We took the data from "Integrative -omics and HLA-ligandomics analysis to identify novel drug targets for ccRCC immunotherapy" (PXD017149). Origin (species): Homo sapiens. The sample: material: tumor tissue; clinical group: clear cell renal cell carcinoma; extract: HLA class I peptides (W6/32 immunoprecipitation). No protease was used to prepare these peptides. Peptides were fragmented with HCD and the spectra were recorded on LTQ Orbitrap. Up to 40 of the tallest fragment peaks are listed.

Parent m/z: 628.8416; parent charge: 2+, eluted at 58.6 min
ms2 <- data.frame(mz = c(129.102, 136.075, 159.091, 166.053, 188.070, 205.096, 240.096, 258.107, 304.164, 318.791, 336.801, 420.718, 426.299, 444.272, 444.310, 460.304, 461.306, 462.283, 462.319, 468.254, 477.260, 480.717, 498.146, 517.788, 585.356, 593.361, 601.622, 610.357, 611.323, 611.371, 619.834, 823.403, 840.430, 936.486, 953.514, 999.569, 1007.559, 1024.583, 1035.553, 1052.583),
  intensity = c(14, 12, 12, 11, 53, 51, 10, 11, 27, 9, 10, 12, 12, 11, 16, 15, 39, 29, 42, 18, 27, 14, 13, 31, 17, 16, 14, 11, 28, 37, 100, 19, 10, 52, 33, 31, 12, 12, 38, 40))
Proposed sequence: QEQQRLGLVW
Probability: 90%
Next best: none
Modified residues: none | Calculated monoisotopic mass: 1255.6673 Da | Error: +1.1 ppm | Explained intensity: 55% | Bonds covered: 4 of 9 | Taxon: Homo sapiens | Measured neutral mass: 1255.669 Da
Interpreted peaks: [(205.096, "y1"), (304.164, "y2"), (999.569, "y8"), (258.107, "b2"), (840.430, "b7"), (420.718, "b7++"), (953.514, "b8"), (477.260, "b8++"), (1052.583, "b9"), (240.096, "b2-H2O"), (823.403, "b7-NH3"), (936.486, "b8-NH3"), (468.254, "b8-H2O++"), (1035.553, "b9-NH3"), (517.788, "b9-H2O++"), (1024.583, "a9"), (619.834, "precursor-H2O++"), (159.091, "imm(W)")]